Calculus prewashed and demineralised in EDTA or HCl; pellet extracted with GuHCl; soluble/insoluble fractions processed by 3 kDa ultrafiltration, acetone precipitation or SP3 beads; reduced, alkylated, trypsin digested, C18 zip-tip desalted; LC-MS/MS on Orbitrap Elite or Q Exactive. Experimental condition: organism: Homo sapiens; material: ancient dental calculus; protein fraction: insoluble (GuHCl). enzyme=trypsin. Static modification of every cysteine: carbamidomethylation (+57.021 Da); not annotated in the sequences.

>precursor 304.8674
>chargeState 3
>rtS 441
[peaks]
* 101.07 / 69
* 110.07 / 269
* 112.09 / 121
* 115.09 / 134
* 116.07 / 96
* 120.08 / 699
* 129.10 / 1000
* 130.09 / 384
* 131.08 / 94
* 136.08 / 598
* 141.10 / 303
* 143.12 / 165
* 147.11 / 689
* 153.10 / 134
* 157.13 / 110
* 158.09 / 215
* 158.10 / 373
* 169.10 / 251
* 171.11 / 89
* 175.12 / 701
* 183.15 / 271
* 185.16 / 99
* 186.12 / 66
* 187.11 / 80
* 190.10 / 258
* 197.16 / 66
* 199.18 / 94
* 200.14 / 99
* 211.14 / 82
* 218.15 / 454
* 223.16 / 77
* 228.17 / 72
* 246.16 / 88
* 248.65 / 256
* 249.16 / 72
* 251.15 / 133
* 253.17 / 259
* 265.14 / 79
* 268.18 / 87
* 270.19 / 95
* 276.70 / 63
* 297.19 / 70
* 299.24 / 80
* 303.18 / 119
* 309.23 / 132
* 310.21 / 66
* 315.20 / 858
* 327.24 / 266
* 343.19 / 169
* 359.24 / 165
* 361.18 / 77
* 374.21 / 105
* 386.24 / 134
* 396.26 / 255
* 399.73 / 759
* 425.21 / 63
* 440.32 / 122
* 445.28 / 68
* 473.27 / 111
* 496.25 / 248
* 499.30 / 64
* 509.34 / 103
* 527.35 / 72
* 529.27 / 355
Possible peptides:
1. KVVISAPAK [confident, 99%]
Theoretical neutral mass: 911.5804 Da
Mass error: -0.0 ppm
Cleavages seen: 7 of 8
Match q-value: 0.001
Peak assignments:
129.10 → y1-H2O
130.09 → y1-NH3
147.11 → y1
158.10 → y3^2+
200.14 → y2-H2O
211.14 → b2-NH3
218.15 → y2
228.17 → b2
297.19 → y3-H2O
299.24 → a3
309.23 → b3-H2O
310.21 → b3-NH3
315.20 → y3
327.24 → b3
386.24 → y4
440.32 → b4
473.27 → y5
509.34 → b5-H2O
527.35 → b5